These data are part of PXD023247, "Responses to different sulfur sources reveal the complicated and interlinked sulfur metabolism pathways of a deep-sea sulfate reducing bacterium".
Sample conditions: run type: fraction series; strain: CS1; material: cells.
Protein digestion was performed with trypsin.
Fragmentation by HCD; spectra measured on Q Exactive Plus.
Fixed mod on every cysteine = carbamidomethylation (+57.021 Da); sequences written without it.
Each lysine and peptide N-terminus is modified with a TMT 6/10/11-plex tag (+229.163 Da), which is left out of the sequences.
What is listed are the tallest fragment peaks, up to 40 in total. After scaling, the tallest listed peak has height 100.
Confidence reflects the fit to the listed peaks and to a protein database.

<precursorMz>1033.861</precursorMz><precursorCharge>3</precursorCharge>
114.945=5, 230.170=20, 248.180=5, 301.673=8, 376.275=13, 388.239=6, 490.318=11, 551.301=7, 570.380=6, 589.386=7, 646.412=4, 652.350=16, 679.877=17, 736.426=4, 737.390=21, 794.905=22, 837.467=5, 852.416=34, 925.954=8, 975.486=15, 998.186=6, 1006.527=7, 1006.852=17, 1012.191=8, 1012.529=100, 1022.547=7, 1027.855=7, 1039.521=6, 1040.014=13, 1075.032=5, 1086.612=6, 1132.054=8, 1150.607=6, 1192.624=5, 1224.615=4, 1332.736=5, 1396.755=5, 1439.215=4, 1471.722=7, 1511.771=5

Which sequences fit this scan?
SAYTPHKDDDDFVQANTM[Oxidation]VNK (99%)

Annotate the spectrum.
230.17: whole tag, 376.28: y1, 388.24: b2, 490.32: y2, 551.30: b3, 589.39: y3, 652.35: b4, 679.88: b8^2+, 736.43: y4, 737.39: b9^2+, 794.91: b10^2+, 837.47: y5, 852.42: b11^2+, 925.95: b12^2+, 975.49: b13^2+, 1012.53: prec-64^3+, 1022.55: y7, 1027.86: prec-18^3+, 1039.52: b14^2+, 1040.01: b14^2+ iso1, 1075.03: b15^2+, 1086.61: y8-64, 1132.05: b16^2+, 1150.61: y8, 1224.62: y17^2+, 1396.76: y10, 1511.77: y11

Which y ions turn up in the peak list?
y1, y2, y3, y4, y5, y7, y8, y10, y11 and y17.

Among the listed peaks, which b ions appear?
b2, b3, b4, b8, b9, b10, b11, b12, b13, b14, b15 and b16.

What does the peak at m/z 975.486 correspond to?
m/z 975.486, ion b13^2+, the first 13 residues (SAYTPHKDDDDFV), charge 2+.